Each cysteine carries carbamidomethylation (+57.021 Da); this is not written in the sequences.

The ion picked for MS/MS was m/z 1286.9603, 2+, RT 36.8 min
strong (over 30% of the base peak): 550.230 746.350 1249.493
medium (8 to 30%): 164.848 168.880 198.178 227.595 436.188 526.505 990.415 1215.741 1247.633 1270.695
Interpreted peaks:
436.19: y3 +CEK
550.23: y4 +N
746.35: y6 +PV
990.42: y8 +ED
1249.49: y11 +GSD
Plausible peptides:
* WACDGDTDCQDGSDEDPVNCEK [60%]

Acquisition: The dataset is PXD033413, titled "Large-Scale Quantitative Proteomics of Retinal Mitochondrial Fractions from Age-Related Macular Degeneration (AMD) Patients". The biological source of the sample is Homo sapiens. Recorded for this sample: material: retinal pigment epithelium, organelle-enriched fraction; clinical group: no AMD (Minnesota Grading System stage 1). The sample was digested using trypsin. The data come from Orbitrap Fusion Lumos.